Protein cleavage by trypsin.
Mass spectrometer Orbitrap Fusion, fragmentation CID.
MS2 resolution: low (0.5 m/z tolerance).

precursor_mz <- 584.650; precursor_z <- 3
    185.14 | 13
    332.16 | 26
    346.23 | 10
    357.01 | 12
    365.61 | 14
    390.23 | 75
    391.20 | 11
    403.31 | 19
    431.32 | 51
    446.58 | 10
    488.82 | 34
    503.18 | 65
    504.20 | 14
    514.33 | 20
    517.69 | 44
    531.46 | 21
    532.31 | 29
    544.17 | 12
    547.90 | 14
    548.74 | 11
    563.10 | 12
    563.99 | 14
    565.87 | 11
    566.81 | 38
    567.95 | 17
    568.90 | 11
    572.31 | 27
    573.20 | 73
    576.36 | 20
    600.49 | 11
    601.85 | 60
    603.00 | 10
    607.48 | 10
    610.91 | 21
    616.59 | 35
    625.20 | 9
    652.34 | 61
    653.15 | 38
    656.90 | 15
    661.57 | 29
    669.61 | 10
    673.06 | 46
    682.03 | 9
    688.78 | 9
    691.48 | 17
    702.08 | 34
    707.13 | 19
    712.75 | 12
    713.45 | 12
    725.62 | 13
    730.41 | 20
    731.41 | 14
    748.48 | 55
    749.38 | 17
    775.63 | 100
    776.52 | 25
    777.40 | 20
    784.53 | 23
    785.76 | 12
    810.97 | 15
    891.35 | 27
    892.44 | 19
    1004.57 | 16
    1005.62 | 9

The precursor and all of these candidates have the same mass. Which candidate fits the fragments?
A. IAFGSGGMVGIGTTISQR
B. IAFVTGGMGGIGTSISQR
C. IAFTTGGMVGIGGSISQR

Answer: B

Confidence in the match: secure
Fragment ions:
- b2, 185.14
- b3, 332.16
- y6++, 346.23
- y3, 390.23
- y3 isotope, 391.20
- a4, 403.31
- b4 or y8++, 431.32
- y4 or b11++, 503.18
- b5-H2O, 514.33
- b12++, 531.46
- b5, 532.31
- y5-H2O or b6-NH3, 572.31
- y13++, 610.91
- b14-H2O++, 616.59
- y14++, 661.57
- b15-H2O++, 673.06
- b15++, 682.03
- y6, 691.48
- b16++, 725.62
- y7-H2O, 730.41
- y7, 748.48
- y7 isotope, 749.38
- y16++, 784.53
- b10, 891.35
- b10 isotope, 892.44
- b11, 1004.57
- b11 isotope, 1005.62